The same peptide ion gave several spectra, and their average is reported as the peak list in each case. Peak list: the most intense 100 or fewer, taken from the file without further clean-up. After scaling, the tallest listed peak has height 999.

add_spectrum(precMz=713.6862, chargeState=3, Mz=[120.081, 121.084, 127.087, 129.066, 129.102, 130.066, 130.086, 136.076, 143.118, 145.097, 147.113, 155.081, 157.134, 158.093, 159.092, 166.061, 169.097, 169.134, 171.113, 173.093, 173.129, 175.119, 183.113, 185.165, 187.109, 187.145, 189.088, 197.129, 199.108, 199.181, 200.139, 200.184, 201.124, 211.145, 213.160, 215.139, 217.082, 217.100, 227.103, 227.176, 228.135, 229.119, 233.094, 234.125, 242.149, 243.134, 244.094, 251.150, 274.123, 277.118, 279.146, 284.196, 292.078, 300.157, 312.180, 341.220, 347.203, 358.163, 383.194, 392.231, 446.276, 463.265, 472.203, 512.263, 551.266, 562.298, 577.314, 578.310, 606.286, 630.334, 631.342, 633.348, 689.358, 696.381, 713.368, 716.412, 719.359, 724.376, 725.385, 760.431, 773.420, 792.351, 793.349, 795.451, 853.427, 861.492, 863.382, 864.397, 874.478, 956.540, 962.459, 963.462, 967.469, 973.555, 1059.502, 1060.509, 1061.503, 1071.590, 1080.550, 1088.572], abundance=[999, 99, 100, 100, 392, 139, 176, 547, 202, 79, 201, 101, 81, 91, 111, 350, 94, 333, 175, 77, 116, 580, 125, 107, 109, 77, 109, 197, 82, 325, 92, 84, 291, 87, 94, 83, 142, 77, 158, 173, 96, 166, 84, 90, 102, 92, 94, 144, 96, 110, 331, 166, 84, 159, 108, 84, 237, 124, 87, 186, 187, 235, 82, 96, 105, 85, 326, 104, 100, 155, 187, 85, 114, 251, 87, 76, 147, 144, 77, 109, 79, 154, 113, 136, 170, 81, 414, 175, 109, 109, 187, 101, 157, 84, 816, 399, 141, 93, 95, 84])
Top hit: (fo)-HILANFENLPVAGEYMHR (almost certain)
PTMs: formylation on the N-terminus
Elemental formula: C96H143N27O27S
Calculated mass: 2138.0367 Da
Matched intensity: 47%
Cleavages seen: 15 of 17
Order not fixed by the main ion series: G13-E14, Y15-M16
Assigned peaks:
* 175.12 = y1
* 312.18 = y2
* 606.29 = y4
* 792.35 = y6
* 863.38 = y7
* 962.46 = y8
* 1059.50 = y9
* 166.06 = b1
* 279.15 = b2
* 392.23 = b3
* 463.27 = b4
* 577.31 = b5
* 724.38 = b6
* 853.43 = b7
* 967.47 = b8
* 1080.55 = b9
* 158.09 = y1-17
* 630.33 = b11-17(2+)
* 251.15 = a2
* 696.38 = a6
* 228.14 = internal-VAG
* 120.08 = imm F
* 136.08 = imm Y
* 121.08 = imm F isotope
* 578.31 = b5 isotope
* 725.39 = b6 isotope
* 793.35 = y6 isotope
* 864.40 = y7 isotope
* 963.46 = y8 isotope
* 1060.51 = y9 isotope
* 1061.50 = y9 2nd isotope

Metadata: The sample was prepared from Escherichia coli. The spectra were recorded with HCD fragmentation.